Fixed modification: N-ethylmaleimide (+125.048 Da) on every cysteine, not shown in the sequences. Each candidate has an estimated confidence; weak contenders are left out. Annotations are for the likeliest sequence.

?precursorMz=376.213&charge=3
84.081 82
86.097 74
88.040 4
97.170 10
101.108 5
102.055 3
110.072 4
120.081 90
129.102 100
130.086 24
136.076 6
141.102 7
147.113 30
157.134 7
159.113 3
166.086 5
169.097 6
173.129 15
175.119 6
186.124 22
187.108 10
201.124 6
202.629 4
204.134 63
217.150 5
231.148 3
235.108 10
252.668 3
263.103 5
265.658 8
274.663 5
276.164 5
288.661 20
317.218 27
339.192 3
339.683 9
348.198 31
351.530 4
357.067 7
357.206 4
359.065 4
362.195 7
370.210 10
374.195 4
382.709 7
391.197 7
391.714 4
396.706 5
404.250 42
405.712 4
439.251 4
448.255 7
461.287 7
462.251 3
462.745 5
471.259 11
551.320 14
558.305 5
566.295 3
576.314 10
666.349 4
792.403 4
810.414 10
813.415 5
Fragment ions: K-17 immonium at 84.08, L/I immonium at 86.10, D immonium at 88.04, K immonium at 101.11, F immonium at 120.08, y1-18 at 129.10, y1-17 at 130.09, y1 at 147.11, y3^2 at 159.11, b2-17 at 169.10, int SI-28 at 173.13, b2 at 186.12, y2-17 at 187.11, int SI at 201.12, y4^2 at 202.63, y2 at 204.13, b4^2 at 231.15, int FS at 235.11, int FD at 263.10, y5^2 at 276.16, b5^2 at 288.66, y3 at 317.22, y9^3 at 357.21, b6^2 at 362.20, precursor-18^3 at 370.21, int KFD at 391.20, b7-18^2 at 396.71, y4 at 404.25, b7^2 at 405.71, b4 at 461.29, b8^2 at 462.25, y8-17^2 at 462.75, y8^2 at 471.26, y5 at 551.32, b5-18 at 558.31, b5 at 576.31, y6 at 666.35, b7-18 at 792.40, b7 at 810.41, y7 at 813.42
Sequence: GKKFDFSIGK, 99%
Mods: none | Formula: C53H83N13O14 | Monoisotopic mass: 1125.6182 Da | Bonds covered: 9 of 9 | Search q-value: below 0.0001 | Neutral mass: 1125.617 Da

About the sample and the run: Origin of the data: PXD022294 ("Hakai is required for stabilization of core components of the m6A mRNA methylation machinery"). Taxonomy: Drosophila melanogaster. The sample: strain: S2R+; material: cells; genotype: control knockdown (lacZ dsRNA). Digest: trypsin. MS instrument: Q Exactive Plus | fragmentation: HCD.